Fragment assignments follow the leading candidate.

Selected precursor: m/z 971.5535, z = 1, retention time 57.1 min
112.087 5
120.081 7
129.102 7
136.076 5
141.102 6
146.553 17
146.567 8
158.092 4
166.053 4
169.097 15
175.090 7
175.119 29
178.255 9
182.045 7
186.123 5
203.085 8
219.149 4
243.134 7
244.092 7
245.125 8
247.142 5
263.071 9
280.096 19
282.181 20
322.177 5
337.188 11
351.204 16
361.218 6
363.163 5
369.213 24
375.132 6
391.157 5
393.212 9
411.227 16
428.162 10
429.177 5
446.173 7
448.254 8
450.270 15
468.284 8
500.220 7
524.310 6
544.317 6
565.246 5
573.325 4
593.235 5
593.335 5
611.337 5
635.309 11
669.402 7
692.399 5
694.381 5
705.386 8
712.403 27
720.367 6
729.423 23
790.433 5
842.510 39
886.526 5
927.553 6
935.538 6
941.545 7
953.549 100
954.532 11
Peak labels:
175.119 → y1 +R
361.218 → y3 +VS
448.254 → y4 +S
729.423 → y7 +PAL
842.510 → y8 +I
243.134 → b2 +EI
411.227 → b4 +PA
524.310 → b5 +L
611.337 → b6 +S
544.317 → y5-NH3
712.403 → y7-NH3
393.212 → b4-H2O
593.335 → b6-H2O
692.399 → b7-H2O
953.549 → p-H2O
954.532 → p-NH3
141.102 → PA-CO internal
169.097 → PA internal
282.181 → IPA internal
369.213 → PALS internal
468.284 → PALSV internal
112.087 → R-NH3 immonium
Ranked matches:
- EIPALSVSR | very strong
Mods: none
Theoretical neutral mass: 970.5447 Da
Precursor error: +1.5 ppm
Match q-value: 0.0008
Species: Homo sapiens
Measured neutral mass: 970.546 Da
Residues the ladder does not order: P3-A4, V7-S8

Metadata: Sample: Homo sapiens. Sample details: clinical group: acute myeloid leukemia; extract: HLA-bound peptides (immunoprecipitation). The peptides were not produced by a protease digestion step. Fragmented using HCD.